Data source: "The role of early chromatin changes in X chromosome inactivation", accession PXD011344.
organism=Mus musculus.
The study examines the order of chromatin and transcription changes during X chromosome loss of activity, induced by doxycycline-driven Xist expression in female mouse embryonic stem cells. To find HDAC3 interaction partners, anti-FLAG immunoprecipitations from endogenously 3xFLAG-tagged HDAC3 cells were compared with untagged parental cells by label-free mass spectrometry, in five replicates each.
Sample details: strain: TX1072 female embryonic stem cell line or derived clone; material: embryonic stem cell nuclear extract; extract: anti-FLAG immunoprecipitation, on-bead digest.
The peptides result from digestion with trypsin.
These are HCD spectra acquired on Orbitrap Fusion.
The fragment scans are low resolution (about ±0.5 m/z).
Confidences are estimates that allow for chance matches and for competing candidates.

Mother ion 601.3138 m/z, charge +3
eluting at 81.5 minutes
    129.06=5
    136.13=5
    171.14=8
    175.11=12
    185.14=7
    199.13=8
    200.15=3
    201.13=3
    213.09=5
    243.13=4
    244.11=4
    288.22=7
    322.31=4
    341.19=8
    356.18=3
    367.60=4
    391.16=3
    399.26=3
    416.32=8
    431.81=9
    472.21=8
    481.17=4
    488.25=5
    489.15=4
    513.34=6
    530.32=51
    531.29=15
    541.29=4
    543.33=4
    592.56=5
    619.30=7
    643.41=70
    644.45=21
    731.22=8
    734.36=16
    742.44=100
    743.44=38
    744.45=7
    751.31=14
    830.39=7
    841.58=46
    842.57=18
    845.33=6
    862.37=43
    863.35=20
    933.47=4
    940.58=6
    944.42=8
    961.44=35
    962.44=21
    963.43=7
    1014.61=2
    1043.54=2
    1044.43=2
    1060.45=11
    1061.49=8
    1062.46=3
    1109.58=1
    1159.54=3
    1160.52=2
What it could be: {"MPDQFDQVVVLNQLR": "99%"}
Calculated monoisotopic mass: 1800.9193 Da | Precursor mass error: +0.2 ppm | Cleavages seen: 11 of 14 | From protein: Unconventional myosin-X (Myo10, F8VQB6) | Protein positions: 644-658 | Species: Mus musculus | Precursor neutral mass: 1800.920 Da
Annotation: 175.11 [y1]; 288.22 [y2]; 416.32 [y3]; 530.32 [y4]; 643.41 [y5]; 322.31 [y5^2]; 742.44 [y6]; 841.58 [y7]; 940.58 [y8]; 592.56 [y10^2]; 472.21 [b4]; 619.30 [b5]; 734.36 [b6]; 862.37 [b7]; 431.81 [b7^2]; 961.44 [b8]; 481.17 [b8^2]; 1060.45 [b9]; 1159.54 [b10]; 399.26 [y3-NH3]; 513.34 [y4-NH3]; 845.33 [b7-NH3]; 944.42 [b8-NH3]; 531.29 [y4 13C]; 644.45 [y5 13C]; 743.44 [y6 13C]; 842.57 [y7 13C]; 863.35 [b7 13C]; 962.44 [b8 13C]; 1061.49 [b9 13C]; 1160.52 [b10 13C]